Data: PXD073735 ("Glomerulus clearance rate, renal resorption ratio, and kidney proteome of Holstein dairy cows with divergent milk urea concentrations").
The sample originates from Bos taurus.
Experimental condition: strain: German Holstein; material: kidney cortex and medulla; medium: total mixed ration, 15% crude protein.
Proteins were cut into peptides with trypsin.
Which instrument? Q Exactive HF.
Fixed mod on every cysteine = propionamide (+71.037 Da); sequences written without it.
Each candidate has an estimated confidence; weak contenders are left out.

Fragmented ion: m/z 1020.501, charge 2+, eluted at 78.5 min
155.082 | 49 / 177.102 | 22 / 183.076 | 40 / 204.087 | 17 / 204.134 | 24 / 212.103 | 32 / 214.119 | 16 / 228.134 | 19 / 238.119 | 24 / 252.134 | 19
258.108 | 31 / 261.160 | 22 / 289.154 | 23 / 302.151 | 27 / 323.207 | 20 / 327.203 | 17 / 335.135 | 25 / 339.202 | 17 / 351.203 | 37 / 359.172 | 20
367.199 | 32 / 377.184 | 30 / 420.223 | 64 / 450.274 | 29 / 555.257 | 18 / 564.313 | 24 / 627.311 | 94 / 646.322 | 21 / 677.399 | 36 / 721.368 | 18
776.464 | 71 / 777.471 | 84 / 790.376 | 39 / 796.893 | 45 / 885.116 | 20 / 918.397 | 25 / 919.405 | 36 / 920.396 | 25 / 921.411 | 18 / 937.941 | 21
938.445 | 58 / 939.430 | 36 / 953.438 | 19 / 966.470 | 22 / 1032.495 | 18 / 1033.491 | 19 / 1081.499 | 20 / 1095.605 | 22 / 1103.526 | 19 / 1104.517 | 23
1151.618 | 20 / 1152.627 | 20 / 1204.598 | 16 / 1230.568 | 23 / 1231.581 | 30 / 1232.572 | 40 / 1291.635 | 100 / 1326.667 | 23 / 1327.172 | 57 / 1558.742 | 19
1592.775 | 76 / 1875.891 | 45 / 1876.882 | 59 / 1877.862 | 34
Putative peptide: GLGGYPGFPLQYYPYYGK, 99%
Formula: C102H134N20O25
Calculated mass: 2038.9829 Da
Protein match: Sodium/potassium-transporting ATPase subunit beta (ATP1B1, G3MWR4)
Location: 231-248
Protein's organism: Bos taurus
Peptide ends: one end was not made by the enzyme
Peak labels:
204.134 y2 +GK
367.199 y3 +Y
627.311 y5 +PY
790.376 y6 +Y
953.438 y7 +Y
1081.499 y8 +Q
1291.635 y10 +PL
646.322 y10 2+
1592.775 y13 +PGF
796.893 y13 2+
228.134 b3 +GLG
302.151 int PGF
339.202 int PLQ